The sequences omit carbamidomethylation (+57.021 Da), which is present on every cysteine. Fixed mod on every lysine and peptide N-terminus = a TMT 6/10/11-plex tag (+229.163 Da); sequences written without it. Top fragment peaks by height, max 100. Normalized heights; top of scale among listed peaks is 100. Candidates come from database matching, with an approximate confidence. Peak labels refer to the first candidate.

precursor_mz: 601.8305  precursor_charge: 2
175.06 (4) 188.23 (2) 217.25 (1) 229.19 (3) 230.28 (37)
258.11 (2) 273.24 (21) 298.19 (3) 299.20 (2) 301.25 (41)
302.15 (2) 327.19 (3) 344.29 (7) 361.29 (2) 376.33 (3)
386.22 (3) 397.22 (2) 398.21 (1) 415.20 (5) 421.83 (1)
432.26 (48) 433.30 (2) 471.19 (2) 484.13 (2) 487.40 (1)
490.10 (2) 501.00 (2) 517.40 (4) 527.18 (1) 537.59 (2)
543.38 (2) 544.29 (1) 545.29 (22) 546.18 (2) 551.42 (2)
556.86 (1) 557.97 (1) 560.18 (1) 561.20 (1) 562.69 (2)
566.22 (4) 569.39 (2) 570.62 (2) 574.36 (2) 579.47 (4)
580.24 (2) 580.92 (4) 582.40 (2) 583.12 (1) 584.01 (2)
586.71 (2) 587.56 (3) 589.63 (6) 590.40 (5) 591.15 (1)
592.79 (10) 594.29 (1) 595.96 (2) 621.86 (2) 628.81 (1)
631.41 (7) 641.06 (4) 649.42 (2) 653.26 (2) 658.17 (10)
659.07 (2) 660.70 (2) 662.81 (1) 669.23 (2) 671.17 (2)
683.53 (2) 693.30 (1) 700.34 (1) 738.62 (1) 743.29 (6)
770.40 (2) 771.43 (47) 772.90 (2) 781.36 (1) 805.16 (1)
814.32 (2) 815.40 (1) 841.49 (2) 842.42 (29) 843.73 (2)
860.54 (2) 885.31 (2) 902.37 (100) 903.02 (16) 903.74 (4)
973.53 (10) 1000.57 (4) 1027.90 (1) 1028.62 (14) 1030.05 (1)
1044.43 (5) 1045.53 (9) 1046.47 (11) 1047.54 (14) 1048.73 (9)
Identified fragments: 175.06 [y1 +R] | 432.26 [y3 +AW] | 658.17 [y5 +PE] | 902.37 [y7 +PF] | 301.25 [b1 +A] | 545.29 [b3 +PF] | 771.43 [b5 +PE] | 842.42 [b6 +A] | 1028.62 [b7 +W] | 344.29 [y2-NH3] | 415.20 [y3-NH3] | 273.24 [a1] | 517.40 [a3] | 1000.57 [a7] | 592.79 [prec-H2O^2+] | 433.30 [y3 isotope] | 546.18 [b3 isotope] | 659.07 [y5 isotope]
Proposed peptide: APFPEAWR, 99%
Chemical formula: C55[13C]4H84N13[15N]O13
Mass error: +1.5 ppm
Bonds covered: 5 of 7
Organism: Paratrimastix pyriformis
Residues whose order the peaks leave open: P2-F3, P4-E5

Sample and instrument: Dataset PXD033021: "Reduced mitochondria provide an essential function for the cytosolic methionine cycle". This sample is of Paratrimastix pyriformis origin. Sample details: material: cells; tmt channels: differential centrifugation subcellular fractions (LOPIT). The digestion used trypsin. The instrument was Orbitrap Fusion, and the fragmentation method was CID. The fragment scans are low resolution (about ±0.5 m/z).